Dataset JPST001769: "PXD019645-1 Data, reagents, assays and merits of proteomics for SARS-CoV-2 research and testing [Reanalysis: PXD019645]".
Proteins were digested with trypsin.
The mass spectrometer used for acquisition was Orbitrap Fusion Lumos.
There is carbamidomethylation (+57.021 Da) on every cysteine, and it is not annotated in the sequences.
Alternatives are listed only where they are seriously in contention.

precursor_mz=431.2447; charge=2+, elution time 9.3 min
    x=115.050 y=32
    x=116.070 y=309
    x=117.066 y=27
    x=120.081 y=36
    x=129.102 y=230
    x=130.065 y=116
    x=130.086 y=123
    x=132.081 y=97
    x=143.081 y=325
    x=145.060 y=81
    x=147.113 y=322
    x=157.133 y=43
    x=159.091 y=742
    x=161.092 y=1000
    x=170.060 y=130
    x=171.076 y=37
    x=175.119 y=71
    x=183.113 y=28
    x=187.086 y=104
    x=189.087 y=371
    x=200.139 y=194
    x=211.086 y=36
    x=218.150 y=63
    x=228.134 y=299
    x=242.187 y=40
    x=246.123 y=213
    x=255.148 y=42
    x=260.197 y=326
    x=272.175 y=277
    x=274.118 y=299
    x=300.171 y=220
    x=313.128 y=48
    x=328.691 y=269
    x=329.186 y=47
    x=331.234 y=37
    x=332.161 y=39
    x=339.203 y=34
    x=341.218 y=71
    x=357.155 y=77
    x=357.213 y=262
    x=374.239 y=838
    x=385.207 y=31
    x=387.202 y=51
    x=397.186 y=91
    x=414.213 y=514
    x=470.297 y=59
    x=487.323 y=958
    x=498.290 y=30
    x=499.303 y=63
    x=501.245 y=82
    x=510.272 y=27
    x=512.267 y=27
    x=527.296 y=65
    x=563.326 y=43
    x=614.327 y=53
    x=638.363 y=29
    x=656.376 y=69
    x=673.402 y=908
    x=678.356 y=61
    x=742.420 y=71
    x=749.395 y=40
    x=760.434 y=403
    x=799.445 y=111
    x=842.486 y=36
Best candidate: TSWINLK
Probability: 99%
Molecular formula: C40H64N10O11; Calculated mass: 860.4756 Da; Precursor mass error: -0.9 ppm; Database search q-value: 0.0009; Neutral mass: 860.475 Da
Matched peaks:
    x=115.050 y=32 "?"
    x=116.070 y=309 "?"
    x=117.066 y=27 "?"
    x=120.081 y=36 "?"
    x=129.102 y=230 "y1-H2O"
    x=130.065 y=116 "?"
    x=130.086 y=123 "y1-NH3"
    x=132.081 y=97 "?"
    x=143.081 y=325 "?"
    x=145.060 y=81 "?"
    x=147.113 y=322 "y1"
    x=157.133 y=43 "?"
    x=159.091 y=742 "imm. W"
    x=161.092 y=1000 "a2"
    x=170.060 y=130 "?"
    x=171.076 y=37 "b2-H2O"
    x=175.119 y=71 "?"
    x=183.113 y=28 "?"
    x=187.086 y=104 "?"
    x=189.087 y=371 "b2"
    x=200.139 y=194 "int(IN-CO)"
    x=211.086 y=36 "?"
    x=218.150 y=63 "?"
    x=228.134 y=299 "int(IN)"
    x=242.187 y=40 "y2-H2O"
    x=246.123 y=213 "int(SW-CO)"
    x=255.148 y=42 "?"
    x=260.197 y=326 "y2"
    x=272.175 y=277 "int(WI-CO)"
    x=274.118 y=299 "int(SW)"
    x=300.171 y=220 "int(WI)"
    x=313.128 y=48 "?"
    x=328.691 y=269 "y5-NH3++"
    x=329.186 y=47 "?"
    x=331.234 y=37 "?"
    x=332.161 y=39 "?"
    x=339.203 y=34 "?"
    x=341.218 y=71 "int(INL)"
    x=357.155 y=77 "b3-H2O"
    x=357.213 y=262 "y3-NH3"
    x=374.239 y=838 "y3"
    x=385.207 y=31 "?"
    x=387.202 y=51 "int(SWI)"
    x=397.186 y=91 "?"
    x=414.213 y=514 "int(WIN)"
    x=470.297 y=59 "y4-NH3"
    x=487.323 y=958 "y4"
    x=498.290 y=30 "?"
    x=499.303 y=63 "?"
    x=501.245 y=82 "int(SWIN)"
    x=510.272 y=27 "?"
    x=512.267 y=27 "?"
    x=527.296 y=65 "int(WINL)"
    x=563.326 y=43 "?"
    x=614.327 y=53 "?"
    x=638.363 y=29 "?"
    x=656.376 y=69 "y5-NH3"
    x=673.402 y=908 "y5"
    x=678.356 y=61 "?"
    x=742.420 y=71 "y6-H2O"
    x=749.395 y=40 "?"
    x=760.434 y=403 "y6"
    x=799.445 y=111 "?"
    x=842.486 y=36 "?"